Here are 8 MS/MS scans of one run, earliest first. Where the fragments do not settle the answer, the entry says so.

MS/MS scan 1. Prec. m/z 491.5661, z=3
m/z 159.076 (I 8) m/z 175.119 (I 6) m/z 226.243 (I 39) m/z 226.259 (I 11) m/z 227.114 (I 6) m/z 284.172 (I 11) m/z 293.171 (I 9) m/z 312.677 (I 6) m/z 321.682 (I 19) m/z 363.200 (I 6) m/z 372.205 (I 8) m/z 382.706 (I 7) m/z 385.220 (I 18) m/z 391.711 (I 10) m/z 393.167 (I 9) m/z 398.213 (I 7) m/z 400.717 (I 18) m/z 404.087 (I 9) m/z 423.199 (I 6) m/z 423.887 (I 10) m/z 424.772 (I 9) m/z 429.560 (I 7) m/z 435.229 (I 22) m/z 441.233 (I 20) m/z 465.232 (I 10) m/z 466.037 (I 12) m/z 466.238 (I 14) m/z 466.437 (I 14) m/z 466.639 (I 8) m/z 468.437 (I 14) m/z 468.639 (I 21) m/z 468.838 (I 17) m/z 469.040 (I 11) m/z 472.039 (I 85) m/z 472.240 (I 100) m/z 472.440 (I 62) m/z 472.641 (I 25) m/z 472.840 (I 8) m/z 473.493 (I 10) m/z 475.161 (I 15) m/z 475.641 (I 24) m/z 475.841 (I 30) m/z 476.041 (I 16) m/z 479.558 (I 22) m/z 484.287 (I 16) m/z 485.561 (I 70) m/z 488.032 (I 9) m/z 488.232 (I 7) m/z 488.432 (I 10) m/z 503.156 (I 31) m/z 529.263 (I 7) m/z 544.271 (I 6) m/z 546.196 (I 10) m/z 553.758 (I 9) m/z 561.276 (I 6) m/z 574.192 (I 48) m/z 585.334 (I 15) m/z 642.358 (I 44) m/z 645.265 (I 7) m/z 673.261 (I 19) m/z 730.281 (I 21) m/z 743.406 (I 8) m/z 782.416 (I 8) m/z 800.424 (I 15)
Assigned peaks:
m/z 284.172: y_2 +HK
m/z 385.220: y_3 +T
m/z 484.287: y_4 +V
m/z 585.334: y_5 +T
m/z 293.171: y_5^2
m/z 642.358: y_6 +G
m/z 321.682: y_6^2
m/z 743.406: y_7 +T
m/z 372.205: y_7^2
m/z 800.424: y_8 +G
m/z 400.717: y_8^2
m/z 441.233: y_13^3
m/z 404.087: b_3 +C[Trioxidation]DH
m/z 503.156: b_4 +V
m/z 574.192: b_5 +A
m/z 673.261: b_6 +V
m/z 730.281: b_7 +G
m/z 312.677: y_6-18^2
m/z 363.200: y_7-18^2
m/z 782.416: y_8-18
m/z 391.711: y_8-18^2
m/z 475.161: a_4
m/z 546.196: a_5
m/z 645.265: a_6
m/z 485.561: precursor-18^3
m/z 423.199: int DHVA
Peptide call: C[Trioxidation]DHVAVGTGTVTHK
Probability: 0.85
Other candidates: none found
Chemical formula: C59H97N19O23S
Source protein: Geranylgeranyl diphosphate reductase, chloroplastic (CHLP, Q9CA67)
Organism: Arabidopsis thaliana
Measured neutral mass: 1471.676 Da

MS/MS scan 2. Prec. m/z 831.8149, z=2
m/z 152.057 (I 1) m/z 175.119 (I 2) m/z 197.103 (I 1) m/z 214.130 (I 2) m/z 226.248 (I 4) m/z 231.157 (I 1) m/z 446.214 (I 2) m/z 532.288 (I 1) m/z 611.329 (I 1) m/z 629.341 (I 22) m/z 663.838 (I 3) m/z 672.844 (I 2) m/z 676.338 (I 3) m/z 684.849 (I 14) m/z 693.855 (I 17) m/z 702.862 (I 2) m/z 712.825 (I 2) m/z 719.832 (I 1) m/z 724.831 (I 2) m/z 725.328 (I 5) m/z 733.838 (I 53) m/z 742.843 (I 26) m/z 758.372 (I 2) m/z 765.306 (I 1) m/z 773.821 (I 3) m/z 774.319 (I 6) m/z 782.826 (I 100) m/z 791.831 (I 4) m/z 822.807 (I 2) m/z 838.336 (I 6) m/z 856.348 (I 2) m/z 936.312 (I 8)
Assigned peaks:
m/z 175.119: y_1 +R
m/z 532.288: y_4 +PPY
m/z 629.341: y_5 +P
m/z 214.130: b_2 +GR
m/z 197.103: b_2-17
m/z 446.214: b_4-98
m/z 936.312: b_7-98
m/z 782.826: precursor-98^2
m/z 822.807: precursor-18^2
Peptide call: GRS[Phospho]YS[Phospho]RS[Phospho]PPPYR
Probability: 0.80
Other candidates: GRS[Phospho]Y[Phospho]SRS[Phospho]PPPYR, probability 0.05
Measured neutral mass: 1661.615 Da

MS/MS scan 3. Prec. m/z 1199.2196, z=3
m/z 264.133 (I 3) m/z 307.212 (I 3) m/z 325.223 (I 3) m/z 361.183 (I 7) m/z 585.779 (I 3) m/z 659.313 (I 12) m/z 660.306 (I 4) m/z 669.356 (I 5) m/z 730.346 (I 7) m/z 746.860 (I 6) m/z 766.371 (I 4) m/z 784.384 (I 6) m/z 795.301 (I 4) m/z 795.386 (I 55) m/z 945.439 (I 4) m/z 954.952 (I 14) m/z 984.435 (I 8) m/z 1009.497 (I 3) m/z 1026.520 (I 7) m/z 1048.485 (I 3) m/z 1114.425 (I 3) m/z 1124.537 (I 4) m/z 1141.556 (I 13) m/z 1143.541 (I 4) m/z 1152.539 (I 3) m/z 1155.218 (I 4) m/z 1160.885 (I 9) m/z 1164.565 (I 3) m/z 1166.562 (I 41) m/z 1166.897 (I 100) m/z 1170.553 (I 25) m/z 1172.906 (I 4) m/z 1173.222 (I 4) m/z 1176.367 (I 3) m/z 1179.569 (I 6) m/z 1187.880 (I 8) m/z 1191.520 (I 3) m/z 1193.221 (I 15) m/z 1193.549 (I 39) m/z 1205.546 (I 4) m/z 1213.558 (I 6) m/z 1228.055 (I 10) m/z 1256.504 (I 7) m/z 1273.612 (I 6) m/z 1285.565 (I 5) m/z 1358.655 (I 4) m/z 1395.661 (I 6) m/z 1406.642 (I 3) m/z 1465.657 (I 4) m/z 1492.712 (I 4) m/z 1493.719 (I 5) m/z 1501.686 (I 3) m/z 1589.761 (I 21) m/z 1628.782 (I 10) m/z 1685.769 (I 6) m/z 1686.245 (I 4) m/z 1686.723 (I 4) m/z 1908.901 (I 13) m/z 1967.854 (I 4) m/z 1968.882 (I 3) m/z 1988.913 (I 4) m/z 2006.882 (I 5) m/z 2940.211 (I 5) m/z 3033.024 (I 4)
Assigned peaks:
m/z 361.183: y_3 +GER
m/z 659.313: y_6 +PSN
m/z 730.346: y_7 +A
m/z 945.439: y_9 +SQ
m/z 1170.553: y_11 +PQ
m/z 585.779: y_11^2
m/z 1395.661: y_13 +PQ
m/z 1492.712: y_14 +P
m/z 746.860: y_14^2
m/z 1589.761: y_15 +P
m/z 795.386: y_15^2
m/z 1967.854: y_18 +PNS[Phospho]
m/z 984.435: y_18^2
m/z 1048.485: y_19^2 +K
m/z 1228.055: y_23^2
m/z 1285.565: y_24^2 +N[Deamidated]
m/z 325.223: b_3 +KPV
m/z 669.356: b_6 +QSE
m/z 1026.520: b_10
m/z 1141.556: b_11 +N[Deamidated]
m/z 1628.782: b_16
m/z 2006.882: b_19 +PNS[Phospho]
m/z 1213.558: b_23^2
m/z 1152.539: y_11-18
m/z 307.212: b_3-18
m/z 766.371: b_7-17
m/z 1009.497: b_10-17
m/z 1908.901: b_19-98
m/z 954.952: b_19-98^2
m/z 1164.565: b_23-98^2
m/z 1166.562: precursor-98^3
m/z 1193.221: precursor-18^3
m/z 1193.549: precursor-17^3
m/z 1166.897: precursor-98^3 13C
m/z 1493.719: y_14 13C
Peptide call: KPVQSENGSVN[Deamidated]GNTSKPNS[Phospho]PPPQPQSQAPSNGER
Probability: 0.70
Other candidates: KPVQSEN[Deamidated]GSVNGNTSKPNS[Phospho]PPPQPQSQAPSNGER, probability 0.20
Source protein: CBS domain-containing protein CBSCBSPB3 (CBSCBSPB3, Q9LF97)
Organism: Arabidopsis thaliana
Measured neutral mass: 3594.637 Da

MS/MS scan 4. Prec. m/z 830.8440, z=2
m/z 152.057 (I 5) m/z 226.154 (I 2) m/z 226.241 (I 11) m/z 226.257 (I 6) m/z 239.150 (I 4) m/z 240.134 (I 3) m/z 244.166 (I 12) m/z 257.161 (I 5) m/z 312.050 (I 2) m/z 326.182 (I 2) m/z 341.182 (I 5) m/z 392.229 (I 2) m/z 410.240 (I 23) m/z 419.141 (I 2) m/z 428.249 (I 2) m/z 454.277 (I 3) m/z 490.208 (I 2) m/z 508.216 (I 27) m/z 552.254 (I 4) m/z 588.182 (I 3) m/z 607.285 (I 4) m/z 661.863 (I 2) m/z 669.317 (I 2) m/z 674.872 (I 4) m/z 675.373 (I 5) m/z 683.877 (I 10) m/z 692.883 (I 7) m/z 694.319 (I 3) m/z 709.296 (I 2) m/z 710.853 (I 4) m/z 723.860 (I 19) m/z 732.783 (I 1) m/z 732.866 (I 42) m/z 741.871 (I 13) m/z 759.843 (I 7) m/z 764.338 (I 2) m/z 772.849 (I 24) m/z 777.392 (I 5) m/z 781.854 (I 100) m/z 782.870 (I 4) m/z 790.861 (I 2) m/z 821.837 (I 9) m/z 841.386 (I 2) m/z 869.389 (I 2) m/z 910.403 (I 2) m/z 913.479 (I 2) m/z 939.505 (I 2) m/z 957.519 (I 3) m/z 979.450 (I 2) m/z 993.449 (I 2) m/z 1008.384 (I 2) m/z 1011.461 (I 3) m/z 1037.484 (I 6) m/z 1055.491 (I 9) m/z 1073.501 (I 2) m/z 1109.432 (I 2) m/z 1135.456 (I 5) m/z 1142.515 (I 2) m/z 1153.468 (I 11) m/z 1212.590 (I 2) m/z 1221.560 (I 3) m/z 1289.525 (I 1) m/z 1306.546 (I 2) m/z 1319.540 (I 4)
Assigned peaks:
m/z 244.166: y_2 +PK
m/z 508.216: y_4 +PS[Phospho]
m/z 607.285: y_5 +V
m/z 694.319: y_6 +S
m/z 841.386: y_7 +F
m/z 1008.384: y_8 +S[Phospho]
m/z 1109.432: y_9 +T
m/z 257.161: b_2 +KQ
m/z 552.254: b_4 +S[Phospho]K
m/z 1153.468: b_9
m/z 226.154: y_2-18
m/z 410.240: y_4-98
m/z 490.208: y_4-18
m/z 910.403: y_8-98
m/z 1011.461: y_9-98
m/z 1306.546: y_11-98
m/z 239.150: b_2-18
m/z 240.134: b_2-17
m/z 326.182: b_3-98
m/z 454.277: b_4-98
m/z 869.389: b_7-98
m/z 1055.491: b_9-98
m/z 1135.456: b_9-18
m/z 1319.540: b_11-98
m/z 781.854: precursor-98^2
m/z 821.837: precursor-18^2
Peptide call: KQS[Phospho]KTS[Phospho]FSVPS[Phospho]PK
Probability: 0.95
Other candidates: none found
Chemical formula: C63H108N17O29P3
Measured neutral mass: 1659.673 Da

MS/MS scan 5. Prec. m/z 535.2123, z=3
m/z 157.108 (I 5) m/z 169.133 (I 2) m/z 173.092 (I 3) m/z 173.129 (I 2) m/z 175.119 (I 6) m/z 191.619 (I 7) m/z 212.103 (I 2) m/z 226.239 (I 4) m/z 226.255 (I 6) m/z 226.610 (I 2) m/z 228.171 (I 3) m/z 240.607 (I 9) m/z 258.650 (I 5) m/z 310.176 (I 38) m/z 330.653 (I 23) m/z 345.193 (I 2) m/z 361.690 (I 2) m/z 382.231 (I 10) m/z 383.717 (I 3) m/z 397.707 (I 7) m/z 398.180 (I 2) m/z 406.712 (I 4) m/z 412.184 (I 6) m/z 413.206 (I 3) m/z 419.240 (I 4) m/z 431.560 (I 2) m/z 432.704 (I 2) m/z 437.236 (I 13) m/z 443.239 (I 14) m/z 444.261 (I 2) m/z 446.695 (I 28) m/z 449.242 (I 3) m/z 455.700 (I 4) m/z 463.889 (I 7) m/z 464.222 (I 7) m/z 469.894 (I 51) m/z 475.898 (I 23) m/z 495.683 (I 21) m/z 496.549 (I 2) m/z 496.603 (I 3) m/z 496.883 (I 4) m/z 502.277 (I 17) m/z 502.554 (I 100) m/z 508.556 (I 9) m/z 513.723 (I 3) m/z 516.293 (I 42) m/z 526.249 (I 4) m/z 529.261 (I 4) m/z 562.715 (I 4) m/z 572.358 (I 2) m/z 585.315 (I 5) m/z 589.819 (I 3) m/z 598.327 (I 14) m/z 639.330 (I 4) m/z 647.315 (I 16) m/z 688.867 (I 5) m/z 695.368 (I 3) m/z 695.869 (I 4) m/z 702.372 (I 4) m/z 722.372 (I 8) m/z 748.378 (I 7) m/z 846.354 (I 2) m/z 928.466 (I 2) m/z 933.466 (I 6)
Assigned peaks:
m/z 175.119: y_1 +R
m/z 419.240: y_3 +PF
m/z 516.293: y_4 +P
m/z 258.650: y_4^2
m/z 846.354: y_6 +YS[Phospho]
m/z 562.715: y_8^2 +PT[Phospho]
m/z 157.108: b_2^2 +RR
m/z 240.607: b_3^2 +S[Phospho]
m/z 585.315: y_5-98
m/z 748.378: y_6-98
m/z 513.723: y_8-98^2
m/z 382.231: b_3-98
m/z 191.619: b_3-98^2
m/z 330.653: b_5-98^2
m/z 412.184: b_6-98^2
m/z 495.683: b_7-98^2
m/z 502.554: precursor-98^3
Peptide call: RRS[Phospho]PT[Phospho]YS[Phospho]PPFR
Probability: 0.99
Other candidates: none found
Chemical formula: C61H97N20O25P3
Measured neutral mass: 1602.615 Da

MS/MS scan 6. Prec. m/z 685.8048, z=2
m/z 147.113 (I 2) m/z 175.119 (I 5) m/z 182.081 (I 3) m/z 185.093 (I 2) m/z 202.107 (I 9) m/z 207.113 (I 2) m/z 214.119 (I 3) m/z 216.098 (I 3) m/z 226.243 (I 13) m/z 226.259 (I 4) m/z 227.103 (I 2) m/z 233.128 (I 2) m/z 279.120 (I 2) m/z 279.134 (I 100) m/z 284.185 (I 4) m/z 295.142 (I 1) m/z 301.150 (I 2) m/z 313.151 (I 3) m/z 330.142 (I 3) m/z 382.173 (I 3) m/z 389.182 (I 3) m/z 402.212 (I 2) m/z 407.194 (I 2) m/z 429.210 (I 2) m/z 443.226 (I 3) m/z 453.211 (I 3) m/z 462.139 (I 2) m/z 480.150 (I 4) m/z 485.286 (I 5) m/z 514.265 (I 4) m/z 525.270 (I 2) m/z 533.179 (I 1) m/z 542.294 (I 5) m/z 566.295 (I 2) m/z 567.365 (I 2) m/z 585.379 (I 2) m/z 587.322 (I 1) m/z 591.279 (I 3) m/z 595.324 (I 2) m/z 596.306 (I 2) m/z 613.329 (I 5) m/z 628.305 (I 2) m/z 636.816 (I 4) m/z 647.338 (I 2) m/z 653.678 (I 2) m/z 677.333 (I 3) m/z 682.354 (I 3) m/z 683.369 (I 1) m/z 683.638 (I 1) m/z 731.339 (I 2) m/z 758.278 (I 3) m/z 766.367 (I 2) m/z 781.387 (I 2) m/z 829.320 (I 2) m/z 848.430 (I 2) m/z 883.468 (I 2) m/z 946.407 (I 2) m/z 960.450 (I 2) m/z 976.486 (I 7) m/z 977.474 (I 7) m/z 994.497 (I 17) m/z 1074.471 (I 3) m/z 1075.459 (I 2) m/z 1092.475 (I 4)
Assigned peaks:
m/z 182.081: y_1 +Y
m/z 279.134: y_2 +P
m/z 407.194: y_3 +Q
m/z 591.279: y_5 +PS
m/z 758.278: y_6 +S[Phospho]
m/z 829.320: y_7 +A
m/z 214.119: b_2 +VN
m/z 301.150: b_3 +S
m/z 429.210: b_4 +Q
m/z 542.294: b_5 +L
m/z 613.329: b_6 +A
m/z 1092.475: b_10
m/z 389.182: y_3-18
m/z 731.339: y_7-98
m/z 525.270: b_5-17
m/z 595.324: b_6-18
m/z 596.306: b_6-17
m/z 682.354: b_7-98
m/z 946.407: b_9-18
m/z 994.497: b_10-98
m/z 1074.471: b_10-18
m/z 636.816: precursor-98^2
m/z 185.093: int PS
m/z 216.098: int SQ
m/z 295.142: int PSQ-18
m/z 313.151: int PSQ
m/z 330.142: int NSQ
m/z 443.226: int NSQL
m/z 480.150: int S[Phospho]PSQ
Peptide call: VNSQLAS[Phospho]PSQPY
Probability: 0.99
Other candidates: none found
Chemical formula: C56H88N15O23P
Measured neutral mass: 1369.595 Da
Specificity: one end was not made by the enzyme

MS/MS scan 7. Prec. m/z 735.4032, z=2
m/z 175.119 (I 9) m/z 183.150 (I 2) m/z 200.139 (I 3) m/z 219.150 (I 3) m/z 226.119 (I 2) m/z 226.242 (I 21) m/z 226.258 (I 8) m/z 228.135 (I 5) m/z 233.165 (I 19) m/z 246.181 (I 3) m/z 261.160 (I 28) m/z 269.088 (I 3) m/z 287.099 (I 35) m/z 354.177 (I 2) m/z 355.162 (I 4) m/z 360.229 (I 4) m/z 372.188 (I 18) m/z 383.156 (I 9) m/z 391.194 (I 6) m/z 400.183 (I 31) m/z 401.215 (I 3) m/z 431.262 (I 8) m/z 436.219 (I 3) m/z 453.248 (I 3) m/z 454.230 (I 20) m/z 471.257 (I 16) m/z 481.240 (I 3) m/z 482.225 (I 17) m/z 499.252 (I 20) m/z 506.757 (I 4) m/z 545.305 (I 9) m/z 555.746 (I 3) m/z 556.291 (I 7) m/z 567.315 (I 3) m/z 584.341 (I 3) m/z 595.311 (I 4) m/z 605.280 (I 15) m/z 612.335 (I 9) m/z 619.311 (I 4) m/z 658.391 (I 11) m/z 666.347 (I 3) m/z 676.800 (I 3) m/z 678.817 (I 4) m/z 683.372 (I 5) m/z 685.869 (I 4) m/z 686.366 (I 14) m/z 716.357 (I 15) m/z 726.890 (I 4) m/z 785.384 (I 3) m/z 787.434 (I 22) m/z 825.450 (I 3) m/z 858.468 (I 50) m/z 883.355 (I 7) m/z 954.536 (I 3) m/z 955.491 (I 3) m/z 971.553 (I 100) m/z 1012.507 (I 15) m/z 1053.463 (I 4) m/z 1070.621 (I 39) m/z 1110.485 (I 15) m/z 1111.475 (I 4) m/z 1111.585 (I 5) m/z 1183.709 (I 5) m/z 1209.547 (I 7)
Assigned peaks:
m/z 246.181: y_2 +VK
m/z 431.262: y_4 +GQ
m/z 545.305: y_5 +N
m/z 658.391: y_6 +L
m/z 787.434: y_7 +E
m/z 858.468: y_8 +A
m/z 971.553: y_9 +L
m/z 1070.621: y_10 +V
m/z 1183.709: y_11 +L
m/z 287.099: b_3 +N[Deamidated]GN
m/z 400.183: b_4 +L
m/z 499.252: b_5 +V
m/z 612.335: b_6 +L
m/z 683.372: b_7 +A
m/z 269.088: b_3-18
m/z 383.156: b_4-17
m/z 481.240: b_5-18
m/z 482.225: b_5-17
m/z 595.311: b_6-17
m/z 666.347: b_7-17
m/z 372.188: a_4
m/z 471.257: a_5
m/z 584.341: a_6
m/z 726.890: precursor-17^2
m/z 200.139: int NL-28
m/z 228.135: int NL
Peptide call: N[Deamidated]GNLVLAELNGQVK
Probability: 0.50
Other candidates: NGN[Deamidated]LVLAELNGQVK, probability 0.45
Measured neutral mass: 1468.792 Da

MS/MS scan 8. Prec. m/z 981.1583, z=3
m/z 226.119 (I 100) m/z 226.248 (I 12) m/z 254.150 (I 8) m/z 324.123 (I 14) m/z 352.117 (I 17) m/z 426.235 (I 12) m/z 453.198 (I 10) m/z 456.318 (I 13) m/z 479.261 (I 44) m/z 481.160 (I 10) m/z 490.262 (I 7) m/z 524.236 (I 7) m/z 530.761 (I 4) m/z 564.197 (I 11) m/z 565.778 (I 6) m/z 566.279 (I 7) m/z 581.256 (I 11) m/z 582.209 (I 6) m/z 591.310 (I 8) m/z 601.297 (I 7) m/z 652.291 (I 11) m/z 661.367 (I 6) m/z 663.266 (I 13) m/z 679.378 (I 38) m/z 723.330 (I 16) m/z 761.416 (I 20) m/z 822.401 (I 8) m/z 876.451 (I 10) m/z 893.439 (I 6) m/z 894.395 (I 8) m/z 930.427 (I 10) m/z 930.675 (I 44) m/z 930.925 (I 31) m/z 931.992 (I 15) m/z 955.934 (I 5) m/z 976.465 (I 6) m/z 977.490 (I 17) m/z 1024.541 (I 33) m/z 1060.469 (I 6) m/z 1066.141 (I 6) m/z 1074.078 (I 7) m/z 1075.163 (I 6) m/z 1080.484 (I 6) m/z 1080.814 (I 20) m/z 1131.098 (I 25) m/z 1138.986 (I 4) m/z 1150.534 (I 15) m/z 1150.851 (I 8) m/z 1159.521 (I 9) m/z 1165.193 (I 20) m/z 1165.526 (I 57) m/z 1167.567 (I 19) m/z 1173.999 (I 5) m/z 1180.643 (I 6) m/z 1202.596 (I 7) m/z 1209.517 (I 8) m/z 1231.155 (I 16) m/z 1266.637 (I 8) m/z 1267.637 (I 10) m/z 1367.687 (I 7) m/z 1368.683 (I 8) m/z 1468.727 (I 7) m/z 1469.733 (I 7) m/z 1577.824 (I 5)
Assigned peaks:
m/z 456.318: y_4
m/z 1577.824: y_13
m/z 1024.541: y_18^2
m/z 1074.078: y_19^2 +V
m/z 1131.098: y_20^2 +N
m/z 1180.643: y_21^2 +V
m/z 1231.155: y_22^2 +T
m/z 352.117: b_3 +C[Trioxidation]SL
m/z 481.160: b_4 +E
m/z 582.209: b_5 +T
m/z 894.395: b_8 +VNV
m/z 1080.484: b_10 +SV
m/z 1150.534: b_21^2
m/z 564.197: b_5-18
m/z 663.266: b_6-18
m/z 324.123: a_3
Peptide call: C[Trioxidation]SLETVNVSVGQVTEVDKDTFWPIVK
Probability: 0.40
Other candidates: none found
Measured neutral mass: 2940.453 Da

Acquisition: Biological source: Arabidopsis thaliana. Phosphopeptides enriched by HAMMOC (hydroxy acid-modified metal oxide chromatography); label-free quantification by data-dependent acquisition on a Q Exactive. Conditions of this sample: strain: Col-0; genotype: wild type; material: shoot; treatment: abscisic acid (ABA); dose: 50 µM; time: 90 min; extract: phosphopeptide enrichment (HAMMOC). Enzyme: trypsin. Instrument and fragmentation method: Q Exactive, HCD.